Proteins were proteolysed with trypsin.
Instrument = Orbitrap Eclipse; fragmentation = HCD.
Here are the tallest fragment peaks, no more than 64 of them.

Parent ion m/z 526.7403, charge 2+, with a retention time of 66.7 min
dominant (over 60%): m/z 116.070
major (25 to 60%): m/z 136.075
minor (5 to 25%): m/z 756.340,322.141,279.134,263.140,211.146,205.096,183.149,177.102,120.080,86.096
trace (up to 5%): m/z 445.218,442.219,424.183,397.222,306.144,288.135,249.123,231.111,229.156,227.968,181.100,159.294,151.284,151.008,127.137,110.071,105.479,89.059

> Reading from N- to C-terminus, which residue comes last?
Proline (P)

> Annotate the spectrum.
ion	m/z
y1	116.07
y2	279.13
b2	205.10
b3	306.14
b3-H2O	288.14
b7-H2O	756.34
a2	177.10
internal-FT-H2O	231.11
internal-FT	249.12
internal-TGY	322.14
imm. F	120.08
imm. Y	136.08

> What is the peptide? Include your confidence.
GFTFTGYYP [0.98]

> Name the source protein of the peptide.
Mitochondrial ATP synthase subunit G protein (C24_LOCUS19633, A0A5S9XWZ1), residues 133 to 141 (not unique: other genes encoding it, 5).

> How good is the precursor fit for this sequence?
Theory gives m/z 526.7398; the error is then +0.9 ppm.

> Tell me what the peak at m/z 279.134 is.
The annotation at m/z 279.134 is y2, which stands for the last 2 residues (YP), charge 1+.